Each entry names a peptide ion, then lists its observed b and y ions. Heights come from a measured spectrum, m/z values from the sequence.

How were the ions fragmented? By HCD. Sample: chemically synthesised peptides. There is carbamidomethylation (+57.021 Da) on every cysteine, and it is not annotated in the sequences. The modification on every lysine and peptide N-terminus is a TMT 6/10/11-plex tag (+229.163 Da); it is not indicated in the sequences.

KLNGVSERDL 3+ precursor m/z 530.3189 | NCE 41
132.102  18 y1
247.129  12 y2
294.218  53 b1^2
350.760  26 b2^2
403.230  32 y3
407.781  46 b3^2
436.292  100 b4^2
485.826  57 b5^2
529.342  42 b6^2
532.273  8 y4
587.428  13 b1
593.863  49 b7^2
619.305  25 y5
775.394  25 y7
889.437  30 y8
1002.521  23 y9

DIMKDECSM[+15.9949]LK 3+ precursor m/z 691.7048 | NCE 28
345.197  32 b1
376.276  32 y1
458.281  10 b2
473.793  10 b4^2
489.360  14 y2
531.307  100 b5^2
589.322  6 b3
595.828  39 b6^2
636.395  4 y3
675.844  13 b7^2
719.360  15 b8^2
723.427  5 y4
742.896  3 y8^2
792.877  10 b9^2
808.417  6 y9^2
849.419  7 b10^2
864.959  11 y10^2
883.458  7 y5
1012.500  8 y6

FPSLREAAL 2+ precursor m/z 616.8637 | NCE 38
132.102  15 y1
203.139  19 y2
280.164  2 y5^2
377.239  100 b1
415.758  27 b5^2
428.748  3 y8^2
474.291  3 b2
480.279  14 b6^2
515.798  13 b7^2
551.316  17 b8^2
559.320  5 y5
561.323  25 b3
672.404  4 y6
674.407  17 b4
759.436  4 y7
856.489  82 y8

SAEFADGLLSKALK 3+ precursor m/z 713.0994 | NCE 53
317.202  85 b1
376.276  52 y1
388.239  59 b2
489.360  19 y2
502.847  2 y5^2
517.282  100 b3
559.389  3 y6^2
560.397  18 y3
664.350  32 b4
735.387  11 b5
850.414  34 b6
907.436  27 b7
1004.687  1 y5
1020.520  7 b8
1133.604  2 b9
1220.636  2 b10